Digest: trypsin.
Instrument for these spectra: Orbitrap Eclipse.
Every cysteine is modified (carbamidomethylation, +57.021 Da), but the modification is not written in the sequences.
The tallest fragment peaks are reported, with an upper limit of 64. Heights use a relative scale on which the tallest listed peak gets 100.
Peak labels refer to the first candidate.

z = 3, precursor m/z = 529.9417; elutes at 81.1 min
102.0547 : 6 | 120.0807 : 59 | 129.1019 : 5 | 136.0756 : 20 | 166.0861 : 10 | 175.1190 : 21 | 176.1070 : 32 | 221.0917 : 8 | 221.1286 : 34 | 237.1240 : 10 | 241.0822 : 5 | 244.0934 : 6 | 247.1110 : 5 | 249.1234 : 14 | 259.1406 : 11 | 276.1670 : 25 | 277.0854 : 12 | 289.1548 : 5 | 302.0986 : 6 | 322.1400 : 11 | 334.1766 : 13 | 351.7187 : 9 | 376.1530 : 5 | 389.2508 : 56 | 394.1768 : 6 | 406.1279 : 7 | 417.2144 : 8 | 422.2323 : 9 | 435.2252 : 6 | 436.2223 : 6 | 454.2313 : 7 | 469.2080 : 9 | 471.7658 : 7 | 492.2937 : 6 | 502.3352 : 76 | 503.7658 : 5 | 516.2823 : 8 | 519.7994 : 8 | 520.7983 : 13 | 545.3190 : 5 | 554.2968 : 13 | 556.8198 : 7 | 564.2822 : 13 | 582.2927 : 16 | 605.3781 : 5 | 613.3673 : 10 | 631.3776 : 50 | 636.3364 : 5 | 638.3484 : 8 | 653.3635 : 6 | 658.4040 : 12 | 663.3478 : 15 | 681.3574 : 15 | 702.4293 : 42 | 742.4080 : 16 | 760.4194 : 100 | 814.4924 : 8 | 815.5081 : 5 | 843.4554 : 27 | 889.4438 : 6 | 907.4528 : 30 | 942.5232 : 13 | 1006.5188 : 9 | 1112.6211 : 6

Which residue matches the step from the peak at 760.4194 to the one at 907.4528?
It works out to 147.0334, which fits methionine (M) with oxidation (residue mass 147.0354).

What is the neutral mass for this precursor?
It is 1586.803 Da, since (m/z − 1.00728) × 3 gives that value.

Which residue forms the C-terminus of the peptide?
The residue is arginine (R).

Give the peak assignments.
y1 +R at 175.12; y2 +T at 276.17; y3 +I at 389.25; y4 +I at 502.34; y5 +E at 631.38; y6 +E at 760.42; y7 +M[+15.9949] at 907.45; y7 2+ at 454.23; y8 +V at 1006.52; y8 2+ at 503.77; b2 +FT at 249.12; b4 +YG at 469.21; b5 +L at 582.29; b6 +V at 681.36; y2-NH3 at 259.14; y5-H2O at 613.37; y6-H2O at 742.41; y7-CH4SO at 843.46; y7-H2O at 889.44; y7-CH4SO 2+ at 422.23; y8-CH4SO at 942.52; y8-CH4SO 2+ at 471.77; b3-H2O at 394.18; b5-H2O at 564.28; b6-H2O at 663.35; a2 at 221.13; a5 at 554.30; a6 at 653.36; internal YG at 221.09; internal VM[+15.9949] at 247.11; internal M[+15.9949]E at 277.09; internal TYG at 322.14; internal YGL at 334.18; internal VM[+15.9949]E at 376.15; internal M[+15.9949]EE at 406.13; internal GLVM[+15.9949] at 417.21; internal TYGL at 435.23; E immonium at 102.05; F immonium at 120.08; Y immonium at 136.08

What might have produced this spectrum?
FTYGLVM[+15.9949]EEIITR
Confidence: near certain

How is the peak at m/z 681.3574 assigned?
At m/z 681.3574 the ion is b6, which denotes the first 6 residues (FTYGLV), charge 1+.

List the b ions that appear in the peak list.
b2, b4, b5 and b6.